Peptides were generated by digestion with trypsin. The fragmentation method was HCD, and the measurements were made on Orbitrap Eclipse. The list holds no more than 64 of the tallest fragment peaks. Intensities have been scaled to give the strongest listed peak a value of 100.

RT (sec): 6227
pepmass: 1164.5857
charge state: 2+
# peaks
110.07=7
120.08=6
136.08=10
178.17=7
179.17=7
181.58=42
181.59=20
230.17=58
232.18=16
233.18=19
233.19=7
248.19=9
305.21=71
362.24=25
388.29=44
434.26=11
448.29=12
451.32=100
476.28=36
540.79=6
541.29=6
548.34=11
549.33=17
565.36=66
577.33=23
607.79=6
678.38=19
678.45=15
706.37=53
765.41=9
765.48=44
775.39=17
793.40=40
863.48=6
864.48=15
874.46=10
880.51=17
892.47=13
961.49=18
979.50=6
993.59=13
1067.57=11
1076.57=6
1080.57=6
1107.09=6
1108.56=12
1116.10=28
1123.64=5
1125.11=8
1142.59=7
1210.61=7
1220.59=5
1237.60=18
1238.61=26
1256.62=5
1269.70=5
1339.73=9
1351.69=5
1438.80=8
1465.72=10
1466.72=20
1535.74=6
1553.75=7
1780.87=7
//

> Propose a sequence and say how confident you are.
- [+304.2071]-GNTESVS[+79.9663]FEIDSINK[+304.2071] | very strong, 99%

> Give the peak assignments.
immonium F	120.08
cleaved tag	305.21
b1	362.24
a2	448.29
y1	451.32
b2	476.28
y2-NH3	548.34
a3	549.33
y2	565.36
b3	577.33
a4	678.38
y3	678.45
b4	706.37
a5	765.41
y4	765.48
b5-H2O	775.39
b5	793.40
y5-NH3	863.48
a6	864.48
b6-H2O	874.46
y5	880.51
b6	892.47
b7-H3PO4	961.49
y6	993.59
b8-H3PO4	1108.56
b9-H3PO4	1237.60
b9-H3PO4 iso1	1238.61
y8	1269.70
b11-H3PO4	1465.72

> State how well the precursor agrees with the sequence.
Expected m/z 1164.5844; deviation +1.1 ppm.

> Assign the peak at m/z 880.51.
Ion y5 is the peak at m/z 880.51: the last 5 residues (DSINK), charge 1+.

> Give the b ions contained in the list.
b1, b2, b3, b4, b5 and b6.

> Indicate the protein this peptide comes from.
Multidrug resistance-associated protein 1 (PF3D7_0112200, Q9U0N4), residues 1005 to 1019.